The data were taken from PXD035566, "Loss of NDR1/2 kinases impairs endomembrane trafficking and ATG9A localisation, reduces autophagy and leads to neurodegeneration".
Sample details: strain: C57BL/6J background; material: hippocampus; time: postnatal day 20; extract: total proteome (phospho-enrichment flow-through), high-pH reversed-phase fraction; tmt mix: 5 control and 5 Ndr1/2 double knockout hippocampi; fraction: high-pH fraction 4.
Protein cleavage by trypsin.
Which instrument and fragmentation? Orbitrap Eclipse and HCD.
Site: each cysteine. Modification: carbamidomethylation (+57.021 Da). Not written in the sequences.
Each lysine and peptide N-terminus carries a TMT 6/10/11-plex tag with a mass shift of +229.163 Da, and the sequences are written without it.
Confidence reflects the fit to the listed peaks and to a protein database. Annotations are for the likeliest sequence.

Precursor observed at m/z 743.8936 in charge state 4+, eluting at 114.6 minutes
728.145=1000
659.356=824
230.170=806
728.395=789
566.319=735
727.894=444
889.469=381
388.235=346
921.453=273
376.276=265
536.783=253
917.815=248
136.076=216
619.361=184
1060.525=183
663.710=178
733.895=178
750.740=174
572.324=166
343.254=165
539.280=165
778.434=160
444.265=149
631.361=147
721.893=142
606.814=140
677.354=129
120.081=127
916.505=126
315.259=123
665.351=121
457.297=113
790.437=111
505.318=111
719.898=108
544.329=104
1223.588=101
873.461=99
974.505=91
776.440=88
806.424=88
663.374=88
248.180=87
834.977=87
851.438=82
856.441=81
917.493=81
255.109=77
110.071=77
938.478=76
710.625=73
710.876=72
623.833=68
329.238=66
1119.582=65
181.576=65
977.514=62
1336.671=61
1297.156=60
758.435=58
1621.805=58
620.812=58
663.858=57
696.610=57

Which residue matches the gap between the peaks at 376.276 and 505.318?
Delta = 129.042; match: glutamate (E) (residue mass 129.043).

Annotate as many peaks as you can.
376.28 -> y1; 505.32 -> y2; 619.36 -> y3; 388.24 -> y4²⁺; 566.32 -> y7²⁺; 623.83 -> y8²⁺; 343.25 -> b1; 457.30 -> b2; 544.33 -> b3; 659.36 -> b4; 806.42 -> b5; 921.45 -> b6; 539.28 -> b7²⁺; 620.81 -> b8²⁺; 677.35 -> b9²⁺; 733.90 -> b10²⁺; 790.44 -> b11²⁺; 758.44 -> y4-NH3; 873.46 -> y5-NH3; 1060.53 -> b7-NH3; 1223.59 -> b8-NH3; 1336.67 -> b9-NH3; 315.26 -> a1; 631.36 -> a4; 778.43 -> a5; 727.89 -> precursor-CH4SO⁴⁺; 120.08 -> imm(F); 136.08 -> imm(Y); 230.17 -> tag ion; 728.15 -> precursor-CH4SO⁴⁺+i; 728.40 -> precursor-CH4SO⁴⁺+2i

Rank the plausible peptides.
LNSDFDRYLLLM(ox)DLQDRNEK (99%)

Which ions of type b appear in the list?
b1, b2, b3, b4, b5, b6, b7, b8, b9, b10 and b11.

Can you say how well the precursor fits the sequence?
m/z (calc) = 743.8943; error = -0.9 ppm.

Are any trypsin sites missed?
2 found, after R7 and R17.